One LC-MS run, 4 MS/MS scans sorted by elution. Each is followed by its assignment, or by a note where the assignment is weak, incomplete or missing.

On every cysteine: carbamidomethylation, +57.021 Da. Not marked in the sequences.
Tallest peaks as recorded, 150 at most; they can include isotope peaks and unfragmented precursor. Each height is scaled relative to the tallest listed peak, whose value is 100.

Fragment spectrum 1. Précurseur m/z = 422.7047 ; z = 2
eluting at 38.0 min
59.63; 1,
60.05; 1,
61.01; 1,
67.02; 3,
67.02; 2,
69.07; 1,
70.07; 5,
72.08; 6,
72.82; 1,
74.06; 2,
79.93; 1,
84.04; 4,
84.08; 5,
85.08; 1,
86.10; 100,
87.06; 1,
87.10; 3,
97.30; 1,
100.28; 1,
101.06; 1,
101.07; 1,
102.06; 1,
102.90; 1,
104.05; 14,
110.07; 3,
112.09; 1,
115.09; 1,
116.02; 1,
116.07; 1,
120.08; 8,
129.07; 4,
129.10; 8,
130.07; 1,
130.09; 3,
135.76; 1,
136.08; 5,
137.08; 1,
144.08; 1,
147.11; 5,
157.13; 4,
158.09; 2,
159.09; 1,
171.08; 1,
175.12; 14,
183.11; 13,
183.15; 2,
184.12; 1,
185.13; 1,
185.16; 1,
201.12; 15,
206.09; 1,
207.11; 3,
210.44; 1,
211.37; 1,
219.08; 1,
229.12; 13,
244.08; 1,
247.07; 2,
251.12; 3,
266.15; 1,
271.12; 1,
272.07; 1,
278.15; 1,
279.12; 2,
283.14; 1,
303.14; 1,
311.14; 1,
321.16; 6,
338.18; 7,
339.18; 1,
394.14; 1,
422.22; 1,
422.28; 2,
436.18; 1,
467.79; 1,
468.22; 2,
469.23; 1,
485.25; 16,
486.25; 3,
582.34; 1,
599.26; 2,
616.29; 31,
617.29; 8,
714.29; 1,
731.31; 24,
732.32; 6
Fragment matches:
ion	m/z
y1 +K	147.11
y6	616.29
b2 +VE	229.12
y1-18	129.10
y1-17	130.09
y6-17	599.26
a2	201.12
P immonium	70.07
V immonium	72.08
E-18 immonium	84.04
K-17 immonium	84.08
E immonium	102.06
K-17 immonium isotope	85.08
y6 isotope	617.29
Top hit: VEGEEPGK (long shot)
Observed mass: 843.395 Da

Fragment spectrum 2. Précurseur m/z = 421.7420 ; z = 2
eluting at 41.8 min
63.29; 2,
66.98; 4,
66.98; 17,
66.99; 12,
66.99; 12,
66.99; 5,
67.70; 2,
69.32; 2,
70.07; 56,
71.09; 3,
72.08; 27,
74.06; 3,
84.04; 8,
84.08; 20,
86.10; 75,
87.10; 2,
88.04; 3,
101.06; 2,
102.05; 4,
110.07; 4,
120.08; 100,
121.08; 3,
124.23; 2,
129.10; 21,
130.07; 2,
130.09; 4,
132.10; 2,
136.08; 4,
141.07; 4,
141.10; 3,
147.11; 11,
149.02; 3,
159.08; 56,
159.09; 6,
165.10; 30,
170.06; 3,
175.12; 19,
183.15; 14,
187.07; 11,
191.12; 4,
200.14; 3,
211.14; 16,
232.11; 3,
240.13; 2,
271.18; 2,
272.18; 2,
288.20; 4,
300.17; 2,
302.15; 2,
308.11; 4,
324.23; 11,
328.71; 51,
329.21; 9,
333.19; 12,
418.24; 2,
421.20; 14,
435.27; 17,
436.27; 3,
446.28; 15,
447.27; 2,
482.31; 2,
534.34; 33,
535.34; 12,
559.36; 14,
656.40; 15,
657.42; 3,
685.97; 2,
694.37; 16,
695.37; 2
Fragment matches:
ion	m/z
y1 +K	147.11
y2 +W	333.19
y3 +L	446.28
y4 +L	559.36
y5^2+ +P	328.71
b2 +DA	187.07
y1-18	129.10
y1-17	130.09
a1	88.04
a2	159.08
internal-PL-28	183.15
internal-PL	211.14
internal-LW-28	272.18
internal-LW	300.17
internal-PLL	324.23
P immonium	70.07
K-17 immonium	84.08
L/I immonium	86.10
W immonium	159.09
L/I immonium isotope	87.10
y5^2+ isotope	329.21
Top hit: DAPLLWK (very likely)
Observed mass: 841.469 Da; Order taken from the database: D1-A2

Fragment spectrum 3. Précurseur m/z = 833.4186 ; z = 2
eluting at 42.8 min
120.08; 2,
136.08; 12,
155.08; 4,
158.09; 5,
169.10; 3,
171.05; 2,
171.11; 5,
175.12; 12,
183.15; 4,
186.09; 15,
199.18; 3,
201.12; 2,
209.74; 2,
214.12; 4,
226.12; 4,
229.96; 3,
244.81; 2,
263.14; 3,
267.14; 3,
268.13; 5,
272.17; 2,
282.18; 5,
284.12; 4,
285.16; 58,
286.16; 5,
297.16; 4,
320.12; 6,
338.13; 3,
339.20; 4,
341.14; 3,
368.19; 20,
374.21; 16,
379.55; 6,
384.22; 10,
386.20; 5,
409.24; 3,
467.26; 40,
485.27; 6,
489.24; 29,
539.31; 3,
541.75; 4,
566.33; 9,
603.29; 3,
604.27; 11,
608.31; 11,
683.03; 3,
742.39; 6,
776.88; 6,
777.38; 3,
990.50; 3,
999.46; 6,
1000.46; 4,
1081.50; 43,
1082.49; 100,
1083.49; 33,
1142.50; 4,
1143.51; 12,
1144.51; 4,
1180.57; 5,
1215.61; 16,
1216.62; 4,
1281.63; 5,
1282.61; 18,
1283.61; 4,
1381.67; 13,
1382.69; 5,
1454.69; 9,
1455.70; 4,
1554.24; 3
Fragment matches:
ion	m/z
y1 +R	175.12
y3 +AQ	374.21
y4 +D	489.24
y5 +N	603.29
y9	1081.50
y10 +V	1180.57
y11 +T	1281.63
b2 +NA	186.09
b3 +V	285.16
b4 +V	384.22
b5 +T	485.27
b3-18	267.14
b3-17	268.13
b5-18	467.26
b6-18	566.33
a2	158.09
internal-PA	169.10
internal-AV	171.11
internal-VT	201.12
F immonium	120.08
Y immonium	136.08
b3 isotope	286.16
Top hit: NAVVTVPAYFNDAQR at M+1 (very likely)
Observed mass: 1664.823 Da (M+1 peak); Order taken from the database: N1-A2, P7-F10, A13-Q14

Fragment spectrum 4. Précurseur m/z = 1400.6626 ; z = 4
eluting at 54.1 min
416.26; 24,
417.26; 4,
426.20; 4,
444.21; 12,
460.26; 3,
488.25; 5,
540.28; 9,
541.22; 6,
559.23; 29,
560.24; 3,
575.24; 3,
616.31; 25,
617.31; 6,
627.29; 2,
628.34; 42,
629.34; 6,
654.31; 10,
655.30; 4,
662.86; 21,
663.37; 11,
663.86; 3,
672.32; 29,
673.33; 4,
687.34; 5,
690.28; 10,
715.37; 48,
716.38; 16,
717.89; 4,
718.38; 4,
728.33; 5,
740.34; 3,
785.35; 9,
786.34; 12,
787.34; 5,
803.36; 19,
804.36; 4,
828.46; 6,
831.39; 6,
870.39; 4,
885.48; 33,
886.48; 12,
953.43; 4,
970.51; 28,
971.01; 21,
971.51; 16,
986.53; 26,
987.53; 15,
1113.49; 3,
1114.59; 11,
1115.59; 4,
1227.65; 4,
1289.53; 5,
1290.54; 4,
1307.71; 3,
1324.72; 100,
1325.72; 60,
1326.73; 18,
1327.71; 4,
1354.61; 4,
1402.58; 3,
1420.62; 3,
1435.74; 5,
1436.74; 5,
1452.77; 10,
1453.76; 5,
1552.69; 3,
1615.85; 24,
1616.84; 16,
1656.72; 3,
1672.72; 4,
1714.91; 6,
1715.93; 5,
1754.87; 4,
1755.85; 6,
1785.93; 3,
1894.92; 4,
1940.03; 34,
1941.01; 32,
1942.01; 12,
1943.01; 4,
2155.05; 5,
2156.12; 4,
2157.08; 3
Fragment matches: nothing assigned
Top hit: unidentified
Observed mass: 5598.621 Da

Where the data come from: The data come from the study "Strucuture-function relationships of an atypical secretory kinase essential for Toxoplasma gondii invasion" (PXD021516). Material from Toxoplasma gondii GT1 was analysed. The sample was digested using trypsin. These spectra were measured on Q Exactive Plus.